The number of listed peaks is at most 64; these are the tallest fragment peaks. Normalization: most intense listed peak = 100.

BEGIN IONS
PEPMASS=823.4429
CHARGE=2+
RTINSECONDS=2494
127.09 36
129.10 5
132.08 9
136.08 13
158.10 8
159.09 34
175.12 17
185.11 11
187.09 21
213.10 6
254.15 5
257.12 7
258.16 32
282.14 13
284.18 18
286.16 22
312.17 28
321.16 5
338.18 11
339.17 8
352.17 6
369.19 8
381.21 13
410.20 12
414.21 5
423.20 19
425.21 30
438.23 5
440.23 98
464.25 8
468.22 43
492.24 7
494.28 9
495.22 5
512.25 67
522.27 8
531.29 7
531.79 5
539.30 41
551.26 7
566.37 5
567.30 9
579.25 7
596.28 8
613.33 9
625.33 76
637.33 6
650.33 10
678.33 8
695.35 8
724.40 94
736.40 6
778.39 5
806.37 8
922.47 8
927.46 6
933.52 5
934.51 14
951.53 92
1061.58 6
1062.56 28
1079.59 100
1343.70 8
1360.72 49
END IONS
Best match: VWD(-h2o)LAQQVVLSSYR [fairly high, 85%]
Mods: dehydration on D3; Elemental formula: C76H116N20O21; Theoretical neutral mass: 1644.8624 Da; Matched intensity: 67%; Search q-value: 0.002; Protein: Methylosome protein WDR77 (WDR77, Q9BQA1); Protein positions: 151-164; Protein's organism: Homo sapiens; Observed mass: 1644.871 Da; Stretches of unproven order: V1-W2, D3-A5, Q7-V8
Ion assignments: Imm-Y = 136.08; Imm-W = 159.09; y1 = 175.12; internal QQ = 257.12; a2 = 258.16; internal D(-h2o)LA = 282.14; b2 = 286.16; y2-NH3 = 321.16; y2 = 338.18; internal D(-h2o)LAQ = 410.20; y3 = 425.21; internal WD(-h2o)LA = 468.22; y4-NH3 = 495.22; y4 = 512.25; y9-H2O++ = 531.29; y9-NH3++ = 531.79; a5 = 539.30; b5 = 567.30; y5 = 625.33; b6-NH3 = 678.33; b6 = 695.35; y6 = 724.40; b8 = 922.47; y8-H2O = 933.52; y8-NH3 = 934.51; y8 = 951.53; y9-H2O = 1061.58; y9-NH3 = 1062.56; y9 = 1079.59; y12-NH3 = 1343.70; y12 = 1360.72

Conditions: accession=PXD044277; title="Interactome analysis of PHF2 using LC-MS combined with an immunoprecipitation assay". Organism of origin: Homo sapiens. Sample details: strain: HepG2; material: cells; genotype: overexpression of Flag/SBP-tagged PHF2; extract: anti-Flag affinity pull-down; treatment: bait: Flag/SBP-PHF2. The protease here was trypsin. Fragment spectra were generated by HCD and measured on Q Exactive.